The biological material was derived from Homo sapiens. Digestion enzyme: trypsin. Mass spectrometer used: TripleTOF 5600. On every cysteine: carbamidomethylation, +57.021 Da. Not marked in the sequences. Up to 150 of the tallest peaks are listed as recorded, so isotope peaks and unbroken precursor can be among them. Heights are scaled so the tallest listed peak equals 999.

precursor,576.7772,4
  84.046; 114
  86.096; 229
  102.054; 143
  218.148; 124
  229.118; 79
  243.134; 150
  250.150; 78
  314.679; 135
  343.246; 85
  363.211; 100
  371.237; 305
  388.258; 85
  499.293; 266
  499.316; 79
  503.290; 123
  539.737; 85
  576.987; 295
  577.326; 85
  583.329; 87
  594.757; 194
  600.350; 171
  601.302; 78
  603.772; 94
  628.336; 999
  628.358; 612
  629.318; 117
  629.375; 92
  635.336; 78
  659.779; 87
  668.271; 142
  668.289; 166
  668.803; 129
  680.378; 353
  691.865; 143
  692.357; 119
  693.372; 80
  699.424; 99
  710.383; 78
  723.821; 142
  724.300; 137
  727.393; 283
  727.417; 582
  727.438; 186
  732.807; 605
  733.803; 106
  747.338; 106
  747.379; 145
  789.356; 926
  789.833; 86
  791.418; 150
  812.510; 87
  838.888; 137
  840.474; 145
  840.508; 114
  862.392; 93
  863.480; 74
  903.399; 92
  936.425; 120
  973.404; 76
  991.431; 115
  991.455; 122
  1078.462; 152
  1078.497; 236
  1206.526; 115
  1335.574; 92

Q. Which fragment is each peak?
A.
84.046 → imm(E-H2O)
86.096 → imm(L/I)
102.054 → imm(E)
218.148 → y2
229.118 → internal EV
243.134 → internal LE
250.150 → b4++
314.679 → b5++
343.246 → a3
371.237 → b3
499.293 → b4
503.290 → y4
539.737 → y9++
594.757 → y10-H2O++
600.350 → a5
601.302 → y5-NH3
603.772 → y10++
628.336 → b5
659.779 → y11-NH3++
668.289 → y11++
710.383 → b6-NH3
724.300 → y12-NH3++
727.417 → b6
732.807 → y12++
789.356 → y13++
838.888 → y14++
840.508 → b7
862.392 → y7
903.399 → y15++
973.404 → y8-H2O
991.431 → y8
1078.462 → y9
1206.526 → y10
1335.574 → y11

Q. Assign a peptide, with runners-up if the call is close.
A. RTIQEVLEEQSEDEDREAK
Estimated confidence: firm, 99%
Alternative assignments: none

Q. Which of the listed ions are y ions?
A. y2, y4, y7, y8, y9, y10, y11, y12, y13, y14 and y15.